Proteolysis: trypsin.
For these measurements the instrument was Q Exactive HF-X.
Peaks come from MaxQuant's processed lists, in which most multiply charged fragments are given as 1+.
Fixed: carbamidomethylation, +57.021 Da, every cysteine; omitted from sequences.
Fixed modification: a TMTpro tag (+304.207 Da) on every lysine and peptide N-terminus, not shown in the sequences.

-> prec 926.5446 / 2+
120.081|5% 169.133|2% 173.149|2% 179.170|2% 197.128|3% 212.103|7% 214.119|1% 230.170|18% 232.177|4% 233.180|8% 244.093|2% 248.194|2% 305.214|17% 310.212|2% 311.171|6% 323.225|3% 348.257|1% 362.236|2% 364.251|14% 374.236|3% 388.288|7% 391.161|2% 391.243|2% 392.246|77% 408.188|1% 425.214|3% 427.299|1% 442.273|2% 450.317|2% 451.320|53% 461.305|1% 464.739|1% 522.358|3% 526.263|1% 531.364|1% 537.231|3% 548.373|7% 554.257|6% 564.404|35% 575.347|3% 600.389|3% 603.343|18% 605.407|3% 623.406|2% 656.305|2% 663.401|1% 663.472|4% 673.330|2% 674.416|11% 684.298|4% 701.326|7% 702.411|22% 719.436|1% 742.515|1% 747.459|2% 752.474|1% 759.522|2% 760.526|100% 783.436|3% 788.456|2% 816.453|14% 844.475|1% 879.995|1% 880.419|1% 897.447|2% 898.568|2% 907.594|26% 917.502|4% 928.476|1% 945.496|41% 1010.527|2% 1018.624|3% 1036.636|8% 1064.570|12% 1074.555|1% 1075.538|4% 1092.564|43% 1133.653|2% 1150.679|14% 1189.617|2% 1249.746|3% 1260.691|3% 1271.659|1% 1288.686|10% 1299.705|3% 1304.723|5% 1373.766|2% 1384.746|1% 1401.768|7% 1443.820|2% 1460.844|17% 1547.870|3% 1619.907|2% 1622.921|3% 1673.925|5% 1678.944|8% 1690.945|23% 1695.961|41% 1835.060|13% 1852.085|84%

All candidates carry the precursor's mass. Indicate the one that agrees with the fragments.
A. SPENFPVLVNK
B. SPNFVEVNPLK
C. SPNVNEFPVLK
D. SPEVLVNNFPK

C: SPNVNEFPVLK. Looking at matched b and y ions, we get 4 for A, 8 for B, 18 for C and 6 for D.

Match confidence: almost certain
Assignments: y4 760.526; parent 1852.085; b1 392.246; y1 451.320; b7 1092.564; b6 945.496; y2 564.404; y5 907.594; b4 702.411; b3 603.343; intact tag 305.214; y10 1460.844; b5 816.453; a1 364.251; y7 1150.679; a7 1064.570; a4 674.416; b9 1288.686; y6 1036.636; b10 1401.768; internal-PNVNEF 701.326; internal-PN 212.103; internal-PNVNE 554.257; internal-PNV 311.171; immonium F 120.081; y3 663.472; b7-NH3 1075.538; a6 917.502; y8 1249.746; internal-PNVN 425.214; a9 1260.691; internal-PV 197.128; y6-H2O 1018.624; a3 575.347; internal-NEF 391.161; b8 1189.617; internal-PV-CO 169.133; internal-NE 244.093; y10-NH3 1443.820; y7-NH3 1133.653; internal-PVL 310.212; a5 788.456; b9-NH3 1271.659; internal-NV 214.119; y4-H2O 742.515; a2 461.305; b10-NH3 1384.746; b7-H2O 1074.555; b6-NH3 928.476